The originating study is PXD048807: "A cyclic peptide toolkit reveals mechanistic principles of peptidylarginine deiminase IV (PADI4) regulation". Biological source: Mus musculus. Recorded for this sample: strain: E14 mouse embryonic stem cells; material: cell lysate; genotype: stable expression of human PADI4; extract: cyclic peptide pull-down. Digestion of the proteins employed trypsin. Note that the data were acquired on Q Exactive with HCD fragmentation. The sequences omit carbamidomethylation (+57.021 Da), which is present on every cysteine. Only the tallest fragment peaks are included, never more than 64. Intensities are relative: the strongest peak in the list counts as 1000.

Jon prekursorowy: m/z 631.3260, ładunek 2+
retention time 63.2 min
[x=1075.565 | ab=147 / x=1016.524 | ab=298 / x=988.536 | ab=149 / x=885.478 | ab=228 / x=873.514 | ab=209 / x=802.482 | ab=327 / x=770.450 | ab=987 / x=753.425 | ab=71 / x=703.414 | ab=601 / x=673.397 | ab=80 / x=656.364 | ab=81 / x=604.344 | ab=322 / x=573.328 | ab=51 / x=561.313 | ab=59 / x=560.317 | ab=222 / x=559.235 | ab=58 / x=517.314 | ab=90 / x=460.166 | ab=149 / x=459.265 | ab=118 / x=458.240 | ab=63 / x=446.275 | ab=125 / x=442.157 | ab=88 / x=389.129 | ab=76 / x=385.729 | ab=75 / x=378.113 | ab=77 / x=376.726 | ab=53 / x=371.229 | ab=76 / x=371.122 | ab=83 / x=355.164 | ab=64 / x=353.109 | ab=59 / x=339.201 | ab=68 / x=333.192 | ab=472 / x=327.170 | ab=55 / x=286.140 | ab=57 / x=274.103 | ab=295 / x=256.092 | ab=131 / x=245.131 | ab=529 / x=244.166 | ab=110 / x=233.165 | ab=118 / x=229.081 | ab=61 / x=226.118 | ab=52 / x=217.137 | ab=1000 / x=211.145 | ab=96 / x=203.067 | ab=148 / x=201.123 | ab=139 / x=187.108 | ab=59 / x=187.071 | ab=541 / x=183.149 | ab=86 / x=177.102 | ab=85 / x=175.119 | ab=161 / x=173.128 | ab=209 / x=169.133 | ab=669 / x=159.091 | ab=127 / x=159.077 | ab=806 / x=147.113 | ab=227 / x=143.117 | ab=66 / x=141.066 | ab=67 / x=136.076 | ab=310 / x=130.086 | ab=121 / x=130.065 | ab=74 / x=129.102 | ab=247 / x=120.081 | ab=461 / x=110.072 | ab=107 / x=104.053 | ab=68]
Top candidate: DASDAVVSAIWK
How sure: 0.99
Formula: C56H88N14O19 | Calculated monoisotopic mass: 1260.6350 Da | Precursor error: +1.9 ppm | Bond coverage: 10 of 11 | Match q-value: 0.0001 | Measured neutral mass: 1260.637 Da | Order not fixed by the main ion series: D1-A2
Identified fragments: 147.113 = y1 | 333.192 = y2 | 446.275 = y3 | 517.314 = y4 | 604.344 = y5 | 703.414 = y6 | 802.482 = y7 | 873.514 = y8 | 988.536 = y9 | 1075.565 = y10 | 187.071 = b2 | 274.103 = b3 | 389.129 = b4 | 460.166 = b5 | 559.235 = b6 | 129.102 = y1-H2O | 130.086 = y1-NH3 | 256.092 = b3-H2O | 371.122 = b4-H2O | 442.157 = b5-H2O | 159.077 = a2 | 286.140 = internal-DAV | 371.229 = internal-VSAI | 458.240 = internal-SAIW | 159.091 = immonium W